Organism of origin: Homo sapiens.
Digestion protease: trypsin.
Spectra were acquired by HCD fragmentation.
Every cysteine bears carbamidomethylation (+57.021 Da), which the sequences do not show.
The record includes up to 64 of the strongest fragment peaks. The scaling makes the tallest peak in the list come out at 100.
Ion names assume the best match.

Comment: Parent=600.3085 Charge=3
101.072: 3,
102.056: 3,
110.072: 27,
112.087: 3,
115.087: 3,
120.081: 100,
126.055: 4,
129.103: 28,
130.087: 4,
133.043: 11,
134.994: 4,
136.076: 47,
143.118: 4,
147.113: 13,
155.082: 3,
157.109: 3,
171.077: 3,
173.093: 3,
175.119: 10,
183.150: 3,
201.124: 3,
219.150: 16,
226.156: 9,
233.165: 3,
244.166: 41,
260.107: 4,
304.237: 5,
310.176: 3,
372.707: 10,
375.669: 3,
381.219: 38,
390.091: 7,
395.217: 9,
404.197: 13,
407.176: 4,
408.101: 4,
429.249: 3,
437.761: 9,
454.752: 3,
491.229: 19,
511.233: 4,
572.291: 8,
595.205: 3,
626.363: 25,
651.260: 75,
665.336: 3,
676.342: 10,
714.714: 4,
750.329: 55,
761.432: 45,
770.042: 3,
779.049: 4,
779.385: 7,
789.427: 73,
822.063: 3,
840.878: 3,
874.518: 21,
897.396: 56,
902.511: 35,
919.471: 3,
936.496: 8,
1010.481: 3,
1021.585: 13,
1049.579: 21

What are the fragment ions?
[(120.081, "Imm-F"), (651.260, "y5"), (789.427, "b6"), (897.396, "y7"), (750.329, "y6"), (136.076, "Imm-Y"), (761.432, "a6"), (244.166, "y2"), (902.511, "b7"), (129.103, "y1-H2O"), (626.363, "b5"), (874.518, "a7"), (1049.579, "b8"), (491.229, "y4"), (147.113, "y1"), (404.197, "y3"), (1021.585, "a8"), (133.043, "Imm-C(cam)"), (226.156, "y2-H2O"), (395.217, "b6++"), (390.091, "internal CSC-H2O"), (407.176, "internal FVC"), (130.087, "y1-NH3"), (260.107, "internal VC"), (408.101, "internal CSC"), (112.087, "Imm-R-NH3"), (1010.481, "y8"), (102.056, "Imm-E"), (375.669, "y6++")]

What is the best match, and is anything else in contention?
ILRENYLFVCSCPK, very strong, 99%

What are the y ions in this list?
y1, y2, y3, y4, y5, y6, y7 and y8.